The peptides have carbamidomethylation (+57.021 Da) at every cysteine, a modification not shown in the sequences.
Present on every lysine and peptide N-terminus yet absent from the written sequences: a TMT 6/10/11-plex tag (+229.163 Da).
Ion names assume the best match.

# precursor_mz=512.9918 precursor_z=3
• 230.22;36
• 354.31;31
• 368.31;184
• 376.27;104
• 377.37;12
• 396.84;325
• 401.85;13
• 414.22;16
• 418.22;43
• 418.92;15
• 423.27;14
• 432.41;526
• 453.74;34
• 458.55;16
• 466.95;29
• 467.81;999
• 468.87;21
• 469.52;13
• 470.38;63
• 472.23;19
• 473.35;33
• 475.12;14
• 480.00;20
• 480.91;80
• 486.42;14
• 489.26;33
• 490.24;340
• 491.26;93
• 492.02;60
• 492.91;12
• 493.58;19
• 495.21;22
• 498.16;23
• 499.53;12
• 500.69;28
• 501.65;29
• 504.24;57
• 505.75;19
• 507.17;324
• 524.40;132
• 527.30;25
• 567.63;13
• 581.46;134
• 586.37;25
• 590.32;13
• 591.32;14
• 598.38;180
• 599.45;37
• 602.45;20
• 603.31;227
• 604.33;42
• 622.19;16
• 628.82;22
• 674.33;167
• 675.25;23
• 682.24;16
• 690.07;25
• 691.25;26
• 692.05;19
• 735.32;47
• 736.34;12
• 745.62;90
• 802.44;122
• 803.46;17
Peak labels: 376.27 y1; 490.24 y2; 603.31 y3; 674.33 y4; 802.44 y6; 470.38 y7^2; 527.30 b3; 598.38 b4; 735.32 b5; 368.31 b5^2; 396.84 b6^2; 432.41 b7^2; 467.81 b8^2; 524.40 b9^2; 581.46 b10^2; 586.37 y3-NH3; 507.17 prec-H2O^3; 377.37 y1+i; 491.26 y2+i; 599.45 b4+i; 604.33 y3+i; 675.25 y4+i; 736.34 b5+i; 803.46 y6+i
Matches:
1) ALLAHGAALNK (confidence 99%)
Molecular formula: C64[13C]8H123N17[15N]2O17
Monoisotopic mass: 1535.9553 Da
Bond coverage: 8 of 10
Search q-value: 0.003
From protein: Ankyrin repeat protein (PAPYR_10338, A0ABQ8U654)
Location: 530-540
Organism: Paratrimastix pyriformis
Precursor neutral mass: 1535.954 Da
Order not shown by the fragments: A1-L3

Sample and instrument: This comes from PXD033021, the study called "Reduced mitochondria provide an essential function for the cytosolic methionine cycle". Sampled organism(s): Paratrimastix pyriformis. Sample conditions: material: cells; tmt channels: differential centrifugation subcellular fractions (LOPIT). Enzyme: trypsin. Instrument: Orbitrap Fusion; fragmentation: CID. Fragments were measured at unit resolution, so match them within 0.5 m/z.